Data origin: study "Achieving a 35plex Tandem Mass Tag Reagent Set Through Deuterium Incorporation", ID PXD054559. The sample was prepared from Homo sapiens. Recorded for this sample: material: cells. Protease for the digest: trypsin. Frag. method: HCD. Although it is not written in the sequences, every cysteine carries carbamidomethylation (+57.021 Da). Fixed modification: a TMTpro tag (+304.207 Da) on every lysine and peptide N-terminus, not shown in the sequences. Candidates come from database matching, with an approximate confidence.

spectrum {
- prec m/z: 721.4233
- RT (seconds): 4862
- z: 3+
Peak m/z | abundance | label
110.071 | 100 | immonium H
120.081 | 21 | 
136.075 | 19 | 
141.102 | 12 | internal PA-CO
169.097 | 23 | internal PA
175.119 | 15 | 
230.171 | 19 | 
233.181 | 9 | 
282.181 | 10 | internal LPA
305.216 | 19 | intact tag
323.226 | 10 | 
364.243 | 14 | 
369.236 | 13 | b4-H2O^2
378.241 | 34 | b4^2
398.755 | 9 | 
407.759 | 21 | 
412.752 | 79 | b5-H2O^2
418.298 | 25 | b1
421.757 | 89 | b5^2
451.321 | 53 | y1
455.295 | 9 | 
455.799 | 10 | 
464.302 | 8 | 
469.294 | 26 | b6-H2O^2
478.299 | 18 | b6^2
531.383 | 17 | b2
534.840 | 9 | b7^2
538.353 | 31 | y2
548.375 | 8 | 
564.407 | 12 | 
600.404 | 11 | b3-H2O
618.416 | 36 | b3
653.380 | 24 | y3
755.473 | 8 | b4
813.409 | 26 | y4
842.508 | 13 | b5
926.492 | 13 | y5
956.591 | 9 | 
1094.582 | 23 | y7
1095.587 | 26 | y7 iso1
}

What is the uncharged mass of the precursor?
The neutral mass is 2161.248 Da, from (m/z − 1.00728) × 3.

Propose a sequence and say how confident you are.
LLSHSLLPALCDSK - 99%

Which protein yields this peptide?
DNA repair nuclease/redox regulator APEX1 (APEX1, P27695), residues 286 to 299.

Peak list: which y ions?
y1, y2, y3, y4, y5 and y7.

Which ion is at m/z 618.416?
m/z: 618.416 | Ion: b3 | Description: the first 3 residues (LLS), charge 1+

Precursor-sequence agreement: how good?
Since the calculated m/z is 721.4215, the error works out to +2.5 ppm.